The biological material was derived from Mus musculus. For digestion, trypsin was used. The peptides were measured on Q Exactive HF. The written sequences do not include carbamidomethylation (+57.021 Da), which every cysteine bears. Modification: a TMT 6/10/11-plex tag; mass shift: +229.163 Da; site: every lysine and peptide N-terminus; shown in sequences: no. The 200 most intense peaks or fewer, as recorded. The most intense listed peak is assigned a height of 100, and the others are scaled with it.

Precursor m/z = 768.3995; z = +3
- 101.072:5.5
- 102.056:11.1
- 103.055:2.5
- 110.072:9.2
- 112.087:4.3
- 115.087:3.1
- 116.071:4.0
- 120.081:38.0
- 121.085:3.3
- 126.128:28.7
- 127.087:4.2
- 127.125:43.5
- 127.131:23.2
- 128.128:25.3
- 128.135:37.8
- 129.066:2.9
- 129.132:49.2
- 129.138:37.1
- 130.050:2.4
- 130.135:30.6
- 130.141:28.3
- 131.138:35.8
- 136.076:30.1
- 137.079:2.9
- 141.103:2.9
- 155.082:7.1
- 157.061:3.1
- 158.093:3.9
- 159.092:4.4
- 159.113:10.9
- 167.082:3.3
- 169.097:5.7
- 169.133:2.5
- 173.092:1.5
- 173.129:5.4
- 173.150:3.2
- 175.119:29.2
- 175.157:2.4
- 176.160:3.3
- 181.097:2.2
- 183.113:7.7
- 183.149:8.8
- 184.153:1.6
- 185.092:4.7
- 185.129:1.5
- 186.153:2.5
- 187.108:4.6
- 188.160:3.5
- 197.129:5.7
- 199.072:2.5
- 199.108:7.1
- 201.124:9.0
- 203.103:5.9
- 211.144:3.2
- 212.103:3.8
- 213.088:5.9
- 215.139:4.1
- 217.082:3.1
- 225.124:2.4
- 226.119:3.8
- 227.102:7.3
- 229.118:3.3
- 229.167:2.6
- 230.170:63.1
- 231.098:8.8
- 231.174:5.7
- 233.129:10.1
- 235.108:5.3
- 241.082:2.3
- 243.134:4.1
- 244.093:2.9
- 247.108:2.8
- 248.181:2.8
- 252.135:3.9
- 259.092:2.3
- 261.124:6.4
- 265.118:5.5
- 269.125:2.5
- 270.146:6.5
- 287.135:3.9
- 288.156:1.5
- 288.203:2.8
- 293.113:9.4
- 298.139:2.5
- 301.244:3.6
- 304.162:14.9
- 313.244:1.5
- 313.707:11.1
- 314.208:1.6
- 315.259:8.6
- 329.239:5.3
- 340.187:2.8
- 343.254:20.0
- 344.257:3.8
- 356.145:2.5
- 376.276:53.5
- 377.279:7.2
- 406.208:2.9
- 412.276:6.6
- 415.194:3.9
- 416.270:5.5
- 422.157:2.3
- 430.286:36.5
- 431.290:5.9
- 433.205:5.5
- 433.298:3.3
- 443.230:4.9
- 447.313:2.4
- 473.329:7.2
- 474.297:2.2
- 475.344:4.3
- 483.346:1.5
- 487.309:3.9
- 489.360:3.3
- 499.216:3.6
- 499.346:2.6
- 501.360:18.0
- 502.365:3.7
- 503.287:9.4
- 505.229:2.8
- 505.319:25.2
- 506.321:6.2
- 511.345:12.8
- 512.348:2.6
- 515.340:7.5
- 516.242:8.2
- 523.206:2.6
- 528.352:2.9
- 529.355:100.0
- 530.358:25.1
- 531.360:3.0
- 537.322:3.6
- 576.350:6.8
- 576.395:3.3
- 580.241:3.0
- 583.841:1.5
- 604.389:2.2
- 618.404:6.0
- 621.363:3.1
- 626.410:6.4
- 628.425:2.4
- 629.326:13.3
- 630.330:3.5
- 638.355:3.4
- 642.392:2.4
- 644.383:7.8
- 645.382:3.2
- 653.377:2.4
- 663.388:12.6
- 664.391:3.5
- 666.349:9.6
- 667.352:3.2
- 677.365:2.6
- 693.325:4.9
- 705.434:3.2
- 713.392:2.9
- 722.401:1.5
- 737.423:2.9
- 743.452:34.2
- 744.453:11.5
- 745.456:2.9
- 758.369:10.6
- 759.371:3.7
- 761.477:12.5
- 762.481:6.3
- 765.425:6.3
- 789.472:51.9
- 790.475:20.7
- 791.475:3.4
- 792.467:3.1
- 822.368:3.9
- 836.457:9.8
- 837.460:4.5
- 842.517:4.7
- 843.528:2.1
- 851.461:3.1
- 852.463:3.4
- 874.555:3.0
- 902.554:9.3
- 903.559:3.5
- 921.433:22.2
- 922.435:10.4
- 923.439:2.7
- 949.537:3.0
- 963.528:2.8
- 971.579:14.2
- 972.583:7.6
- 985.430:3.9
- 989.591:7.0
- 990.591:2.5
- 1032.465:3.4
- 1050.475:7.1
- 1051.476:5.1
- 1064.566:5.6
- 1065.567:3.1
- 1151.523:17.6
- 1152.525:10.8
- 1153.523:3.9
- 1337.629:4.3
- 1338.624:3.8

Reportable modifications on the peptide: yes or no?
Yes, as follows: oxidation on M14.

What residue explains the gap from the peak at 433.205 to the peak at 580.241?
The spacing of 147.036 matches methionine (M) with oxidation, whose residue mass is 147.035.

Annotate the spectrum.
175.119 (y1 +R); 304.162 (y2 +E); 433.205 (y3 +E); 580.241 (y4 +M(ox)); 693.325 (y5 +I); 822.368 (y6 +E); 985.430 (y7 +Y); 343.254 (b1 +L); 430.286 (b2 +S); 529.355 (b3 +V); 626.410 (b4 +P); 789.472 (b5 +Y); 902.554 (b6 +L); 989.591 (b7 +S); 158.093 (y1-NH3); 287.135 (y2-NH3); 415.194 (y3-H2O); 516.242 (y4-CH4SO); 629.326 (y5-CH4SO); 758.369 (y6-CH4SO); 921.433 (y7-CH4SO); 1050.475 (y8-CH4SO); 1151.523 (y9-CH4SO); 1337.629 (y11-CH4SO); 412.276 (b2-H2O); 511.345 (b3-H2O); 971.579 (b7-H2O); 315.259 (a1); 501.360 (a3); 761.477 (a5); 874.555 (a6); 270.146 (internal-SVT-H2O); 288.156 (internal-SVT); 422.157 (internal-EYE); 523.206 (internal-TEYE); 102.056 (imm(E)); 112.087 (imm(R-NH3)); 136.076 (imm(Y)); 230.170 (cleaved tag); 126.128 (tag reporter); 127.125 (tag reporter); 127.131 (tag reporter); 128.128 (tag reporter); 128.135 (tag reporter); 129.132 (tag reporter); 129.138 (tag reporter); 130.135 (tag reporter); 130.141 (tag reporter); 131.138 (tag reporter); 137.079 (imm(Y) M+1); 231.174 (cleaved tag M+1); 344.257 (b1 M+1); 431.290 (b2 M+1); 502.365 (a3 M+1); 512.348 (b3-H2O M+1); 530.358 (b3 M+1); 531.360 (b3 M+2); 630.330 (y5-CH4SO M+1); 759.371 (y6-CH4SO M+1); 762.481 (a5 M+1); 790.475 (b5 M+1); 791.475 (b5 M+2); 903.559 (b6 M+1); 922.435 (y7-CH4SO M+1); 923.439 (y7-CH4SO M+2); 972.583 (b7-H2O M+1); 990.591 (b7 M+1); 1051.476 (y8-CH4SO M+1); 1152.525 (y9-CH4SO M+1); 1153.523 (y9-CH4SO M+2); 1338.624 (y11-CH4SO M+1)

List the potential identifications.
LSVPYLSVTEYEIM(ox)EER, 99%

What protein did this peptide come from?
Dystrophin (Dmd, P11531), residues 964 to 980; the same sequence is also encoded elsewhere (other genes: 1).

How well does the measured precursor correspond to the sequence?
From the calculated m/z, 768.3941, an error of +7.0 ppm follows.